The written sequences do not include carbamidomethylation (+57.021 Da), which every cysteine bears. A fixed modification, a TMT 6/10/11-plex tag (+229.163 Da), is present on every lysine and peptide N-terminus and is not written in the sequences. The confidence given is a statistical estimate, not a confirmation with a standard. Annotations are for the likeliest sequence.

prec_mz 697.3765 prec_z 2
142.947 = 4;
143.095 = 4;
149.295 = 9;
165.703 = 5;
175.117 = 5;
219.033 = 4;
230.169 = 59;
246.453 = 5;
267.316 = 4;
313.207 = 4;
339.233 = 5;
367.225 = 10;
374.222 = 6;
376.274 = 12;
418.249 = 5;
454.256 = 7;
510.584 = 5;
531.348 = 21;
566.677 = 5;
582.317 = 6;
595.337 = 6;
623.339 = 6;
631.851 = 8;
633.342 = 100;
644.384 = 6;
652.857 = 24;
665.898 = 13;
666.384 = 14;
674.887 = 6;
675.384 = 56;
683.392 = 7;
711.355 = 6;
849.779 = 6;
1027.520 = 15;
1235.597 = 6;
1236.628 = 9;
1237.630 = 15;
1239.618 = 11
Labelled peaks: y1 +K = 376.27 | y4 +SGY = 683.39 | y8 = 1027.52 | b1 +H = 367.23 | b2 +S = 454.26 | b4 +GA = 582.32 | b5 +E = 711.36 | a1 = 339.23 | tag ion = 230.17
Proposed sequence: HSGAESGYK
Posterior probability: 90%
Modifications: only the fixed ones
Formula: C55[13C]8H98N14[15N]2O19
Calculated monoisotopic mass: 1392.7403 Da
Matched intensity: 25%
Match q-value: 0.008
Protein match: Cell growth-regulating nucleolar protein (Lyar, Q08288)
Location: 284-292
Stretches of unproven order: G3-A4, S6-Y8

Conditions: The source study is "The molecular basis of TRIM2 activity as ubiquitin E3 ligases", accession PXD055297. Species listed for the study: Homo sapiens and Mus musculus. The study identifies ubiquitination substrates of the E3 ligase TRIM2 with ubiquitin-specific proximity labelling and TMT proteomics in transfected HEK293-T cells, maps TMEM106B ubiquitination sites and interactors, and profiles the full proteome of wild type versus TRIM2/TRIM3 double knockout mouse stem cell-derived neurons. Sample conditions: method: TMT isobaric labelling, high pH reversed-phase fractionation, nanoLC-MS/MS DDA; fraction: fraction 11. Proteolysis was carried out with trypsin. Fragmented by HCD.